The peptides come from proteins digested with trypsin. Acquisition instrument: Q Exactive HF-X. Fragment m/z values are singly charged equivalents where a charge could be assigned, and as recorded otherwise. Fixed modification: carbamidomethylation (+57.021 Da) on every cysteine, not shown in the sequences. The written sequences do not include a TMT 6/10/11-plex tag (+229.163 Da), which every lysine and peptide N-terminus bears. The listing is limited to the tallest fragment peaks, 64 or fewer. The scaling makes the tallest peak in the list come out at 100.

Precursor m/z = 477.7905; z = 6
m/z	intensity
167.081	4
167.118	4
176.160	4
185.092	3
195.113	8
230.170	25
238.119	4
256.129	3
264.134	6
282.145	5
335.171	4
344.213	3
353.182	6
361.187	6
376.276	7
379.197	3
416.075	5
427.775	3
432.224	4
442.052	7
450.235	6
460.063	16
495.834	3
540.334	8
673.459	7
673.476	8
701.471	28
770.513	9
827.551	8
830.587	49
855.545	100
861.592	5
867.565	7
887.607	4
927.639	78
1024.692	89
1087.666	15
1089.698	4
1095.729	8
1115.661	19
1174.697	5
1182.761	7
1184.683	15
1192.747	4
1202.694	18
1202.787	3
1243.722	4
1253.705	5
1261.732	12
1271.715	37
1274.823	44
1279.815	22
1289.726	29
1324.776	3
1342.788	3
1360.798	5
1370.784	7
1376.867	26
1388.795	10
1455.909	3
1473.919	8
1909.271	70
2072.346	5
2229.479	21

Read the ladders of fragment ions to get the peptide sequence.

A neutral mass of 2860.699 Da follows from the precursor at m/z 477.7905 with charge 6+.

Stepping through the y ions from the C-terminus, beginning from water plus a proton (19.018):
y1 376.276: +357.258 = K(+229.16)
y3 830.587: +454.311 = a mass that would fit K(+229.16) + P
y4 927.639: +97.052 = P
y5 1024.692: +97.053 = P
y6 1095.729: +71.037 = A
y7 1182.761: +87.032 = S
y8 1279.815: +97.054 = P
y9 1376.867: +97.052 = P
y10 1473.919: +97.052 = P
Taking the last y ion from MH+ leaves 1387.79 = an unresolved gap

The b ladder begins at 1.007 (a proton) and is read from the N-terminus:
b1 344.213: +343.206 = N with the terminal +229.16
b2 701.471: +357.258 = K(+229.16)
b4 855.545: +154.074 = a mass that would fit G + P
b6 1115.661: +260.116 = a mass that would fit L/I + M(+15.99), or P + Y
b7 1202.694: +87.033 = S
b8 1289.726: +87.032 = S
b9 1388.795: +99.069 = V

Together the steps give NK(154.074 Da)(260.116 Da)SSVPPPSAPP(454.311 Da)K, with each open stretch written as its mass.

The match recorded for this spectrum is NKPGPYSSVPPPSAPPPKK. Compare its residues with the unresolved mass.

154.074 = PG (calculated 154.074)
260.116 = PY (calculated 260.116)
454.311 = PK(+229.16) (calculated 454.311)
Peptide mass: 2860.699 Da (calculated).

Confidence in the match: confident
Peak labels: b4 855.55; y5 1024.69; y4 927.64; y3 830.59; b8-H2O 1271.72; b8 1289.73; b2 701.47; y9 1376.87; cleaved tag 230.17; y8 1279.82; b6 1115.66; b7 1202.69; b7-H2O 1184.68; a6 1087.67; a8 1261.73; b9 1388.80; y10 1473.92; y6 1095.73; a4 827.55; a2 673.48; internal PP 195.11; y7 1182.76; y1 376.28; b9-H2O 1370.78; internal PPPSA 450.24; internal PPS-H2O 264.13; internal PPSA 353.18; a9 1360.80; a7 1174.70; internal PPS 282.15; internal PP-CO 167.12; b18(2+) 1243.72; internal PSA-H2O 238.12; internal PS-H2O 167.08; internal PPPS 379.20; internal PSA 256.13; y10-H2O 1455.91; b1 344.21; internal PS 185.09